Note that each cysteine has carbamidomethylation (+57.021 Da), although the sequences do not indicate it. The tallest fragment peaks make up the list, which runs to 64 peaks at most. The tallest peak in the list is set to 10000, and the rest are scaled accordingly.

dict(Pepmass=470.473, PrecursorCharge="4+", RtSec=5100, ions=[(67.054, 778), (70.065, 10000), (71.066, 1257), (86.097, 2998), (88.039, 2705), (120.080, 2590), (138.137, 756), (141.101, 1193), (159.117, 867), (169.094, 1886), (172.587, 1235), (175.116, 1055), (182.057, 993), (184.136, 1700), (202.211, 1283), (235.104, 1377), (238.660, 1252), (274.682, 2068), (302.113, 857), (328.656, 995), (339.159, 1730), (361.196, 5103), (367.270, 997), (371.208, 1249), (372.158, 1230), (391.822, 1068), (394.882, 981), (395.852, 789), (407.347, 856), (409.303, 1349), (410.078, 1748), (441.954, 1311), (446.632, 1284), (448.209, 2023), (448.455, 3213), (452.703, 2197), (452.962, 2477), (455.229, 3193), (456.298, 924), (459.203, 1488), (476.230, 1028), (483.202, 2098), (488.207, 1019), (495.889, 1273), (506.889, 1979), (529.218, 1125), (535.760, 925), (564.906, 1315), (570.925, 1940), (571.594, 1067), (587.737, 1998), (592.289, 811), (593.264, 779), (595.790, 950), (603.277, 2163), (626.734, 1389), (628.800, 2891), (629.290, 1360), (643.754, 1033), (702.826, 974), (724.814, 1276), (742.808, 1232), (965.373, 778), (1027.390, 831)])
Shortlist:
  APILPTNDLPADFDWR plus a calcium ion in place of two protons (+37.947 Da), site not determined - 40%
  another sequence or form - 60%
Matched peaks:
70.065: immonium P
86.097: immonium L/I
88.039: immonium D
120.080: immonium F
141.101: a2+
169.094: b2+
172.587: y2-NH3++
175.116: y1+
361.196: y2+
459.203: y3-NH3+
476.230: y3+
529.218: y8++
643.754: y10++
742.808: y12++

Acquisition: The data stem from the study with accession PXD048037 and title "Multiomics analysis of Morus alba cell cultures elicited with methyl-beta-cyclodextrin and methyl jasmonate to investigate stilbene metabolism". In terms of species, the sample is from Morus alba. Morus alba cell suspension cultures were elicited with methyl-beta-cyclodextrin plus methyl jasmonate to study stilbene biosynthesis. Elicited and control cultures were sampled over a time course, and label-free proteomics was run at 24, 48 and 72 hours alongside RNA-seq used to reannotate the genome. Recorded for this sample: material: suspension culture cells; extract: total protein, phenol extraction, tryptic digest; time: 72 h. Digestion was done with trypsin. The instrument was 6550 iFunnel Q-TOF LC/MS, and the fragmentation method was CID.